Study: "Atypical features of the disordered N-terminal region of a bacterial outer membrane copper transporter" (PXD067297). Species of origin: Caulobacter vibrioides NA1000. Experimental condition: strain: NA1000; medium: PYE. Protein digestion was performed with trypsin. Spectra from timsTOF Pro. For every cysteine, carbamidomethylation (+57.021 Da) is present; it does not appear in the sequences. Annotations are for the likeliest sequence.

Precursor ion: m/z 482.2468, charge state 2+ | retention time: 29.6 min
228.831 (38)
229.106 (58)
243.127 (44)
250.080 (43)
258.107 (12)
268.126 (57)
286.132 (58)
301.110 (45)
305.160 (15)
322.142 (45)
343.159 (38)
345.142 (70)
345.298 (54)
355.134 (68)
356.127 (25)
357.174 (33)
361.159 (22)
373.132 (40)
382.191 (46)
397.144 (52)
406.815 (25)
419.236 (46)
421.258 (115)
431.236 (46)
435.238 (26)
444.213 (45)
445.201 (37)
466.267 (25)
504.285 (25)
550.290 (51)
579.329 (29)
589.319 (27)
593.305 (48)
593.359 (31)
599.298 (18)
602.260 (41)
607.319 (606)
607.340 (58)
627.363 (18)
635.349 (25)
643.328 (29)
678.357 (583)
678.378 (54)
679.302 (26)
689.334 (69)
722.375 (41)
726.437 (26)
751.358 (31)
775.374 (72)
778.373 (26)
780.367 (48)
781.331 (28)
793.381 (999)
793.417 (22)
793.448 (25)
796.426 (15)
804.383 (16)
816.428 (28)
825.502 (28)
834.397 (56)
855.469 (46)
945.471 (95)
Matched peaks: 258.107 internal AGE, 268.126 b3-H2O, 305.160 y2-NH3, 357.174 b4, 373.132 internal DAGE, 421.258 y3, 550.290 y4, 589.319 y5-H2O, 607.319 y5, 678.357 y6, 775.374 y7-H2O, 793.381 y7
Peptide: GLDAGEVFR [secure, 99%]
Modifications: none
Molecular formula: C42H66N12O14
Monoisotopic mass: 962.4821 Da
Explained intensity: 57%
Protein match: Isoleucine--tRNA ligase (ileS, Q9AAA5)
Position in protein: 892-900
Measured neutral mass: 962.479 Da
Termini: one end was not made by the enzyme
Stretches of unproven order: G1-L2, V7-R9